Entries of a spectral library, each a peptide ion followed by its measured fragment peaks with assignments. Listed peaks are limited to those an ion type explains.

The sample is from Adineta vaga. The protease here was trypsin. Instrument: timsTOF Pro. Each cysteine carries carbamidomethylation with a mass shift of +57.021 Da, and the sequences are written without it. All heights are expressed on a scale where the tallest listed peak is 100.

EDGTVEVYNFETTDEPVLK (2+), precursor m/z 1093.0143
(403.146,15) b_4;
(456.317,73) y_4;
(585.364,54) y_5;
(613.241,29) b_6-H2O;
(631.259,31) b_6;
(700.390,44) y_6;
(712.314,87) b_7-H2O;
(730.323,100) b_7;
(801.435,26) y_7;
(893.384,15) b_8;
(902.492,28) y_8;
(1031.528,25) y_9;
(1084.015,32) parent-H2O^2;
(1084.507,52) parent-NH3^2;
(1292.643,27) y_11
Confidence: very strong

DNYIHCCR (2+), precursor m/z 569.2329
(230.077,14) b_2;
(298.098,2) internal-HC;
(316.623,9) y_4^2;
(321.069,2) internal-CC;
(335.152,4) y_2;
(365.147,5) a_3;
(373.168,4) y_5^2;
(375.134,2) b_3-H2O;
(376.116,2) b_3-NH3;
(393.143,20) b_3;
(414.216,2) internal-YIH;
(446.186,2) y_6-NH3^2;
(454.696,11) y_6^2;
(478.155,5) y_3-NH3;
(495.182,39) y_3;
(506.227,2) b_4;
(511.719,7) y_7^2;
(560.232,2) parent-H2O^2;
(560.721,10) parent-NH3^2;
(615.214,10) y_4-NH3;
(615.288,2) a_5;
(626.252,2) b_5-NH3;
(632.240,100) y_4;
(643.283,7) b_5;
(728.294,4) y_5-NH3;
(745.324,46) y_5;
(803.313,2) b_6;
(908.383,18) y_6
Confidence: very strong

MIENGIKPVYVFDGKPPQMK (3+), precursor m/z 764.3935
(217.137,14) a_2;
(488.288,8) internal-KPVY;
(503.267,12) y_4;
(524.271,8) y_9^2;
(525.232,7) internal-YVFD;
(545.242,9) b_5;
(600.320,100) y_5;
(630.329,8) a_6;
(658.327,18) b_6;
(683.031,9) y_18^3;
(720.726,11) y_19^3;
(753.393,7) y_13^2;
(785.434,26) y_7;
(817.434,17) y_14^2;
(883.465,13) b_8;
(900.461,23) y_8;
(982.532,9) b_9;
(998.510,13) b_18-H2O^2;
(1024.031,10) y_18^2;
(1024.540,19) y_18^2 M+1;
(1029.519,42) y_9-H2O;
(1047.529,35) y_9;
(1145.602,9) b_10;
(1146.603,18) y_10
Confidence: strong